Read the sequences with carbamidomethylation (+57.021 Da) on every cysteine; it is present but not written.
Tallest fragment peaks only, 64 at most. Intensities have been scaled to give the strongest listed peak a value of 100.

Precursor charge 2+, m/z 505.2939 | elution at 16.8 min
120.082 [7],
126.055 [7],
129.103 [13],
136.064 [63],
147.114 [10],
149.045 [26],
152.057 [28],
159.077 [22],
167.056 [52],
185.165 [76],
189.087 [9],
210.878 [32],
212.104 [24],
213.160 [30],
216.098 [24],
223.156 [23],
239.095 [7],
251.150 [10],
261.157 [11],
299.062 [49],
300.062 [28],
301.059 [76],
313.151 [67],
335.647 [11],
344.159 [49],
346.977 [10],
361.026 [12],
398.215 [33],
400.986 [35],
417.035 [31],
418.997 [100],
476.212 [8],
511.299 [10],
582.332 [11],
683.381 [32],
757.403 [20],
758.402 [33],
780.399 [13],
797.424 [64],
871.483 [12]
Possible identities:
1. VLNTALHNK | almost certain
Chemical formula: C44H76N14O13
Calculated monoisotopic mass: 1008.5716 Da
Matched intensity: 26%
Bonds covered: 7 of 8
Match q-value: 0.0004
Source protein: UbiH/COQ6 monooxygenase family (BruAb1_1875, Q57AZ7)
Measured neutral mass: 1008.573 Da
Residues whose order the peaks leave open: V1-L2
Peak labels:
120.082 [7] ?,
126.055 [7] ?,
129.103 [13] y_1-H2O,
136.064 [63] ?,
147.114 [10] y_1,
149.045 [26] ?,
152.057 [28] ?,
159.077 [22] ?,
167.056 [52] ?,
185.165 [76] a_2,
189.087 [9] ?,
210.878 [32] ?,
212.104 [24] ?,
213.160 [30] b_2,
216.098 [24] ?,
223.156 [23] ?,
239.095 [7] ?,
251.150 [10] ?,
261.157 [11] y_2,
299.062 [49] ?,
300.062 [28] ?,
301.059 [76] ?,
313.151 [67] ?,
335.647 [11] ?,
344.159 [49] ?,
346.977 [10] ?,
361.026 [12] ?,
398.215 [33] y_3,
400.986 [35] ?,
417.035 [31] ?,
418.997 [100] ?,
476.212 [8] ?,
511.299 [10] y_4,
582.332 [11] y_5,
683.381 [32] y_6,
757.403 [20] ?,
758.402 [33] ?,
780.399 [13] y_7-NH3,
797.424 [64] y_7,
871.483 [12] ?

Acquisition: The analysed material came from Brucella abortus. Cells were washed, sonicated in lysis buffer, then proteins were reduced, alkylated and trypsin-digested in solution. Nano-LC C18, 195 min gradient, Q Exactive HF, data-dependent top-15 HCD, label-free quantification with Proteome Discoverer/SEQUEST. Experimental condition: strain: 104-M; material: cells. The digestion used trypsin.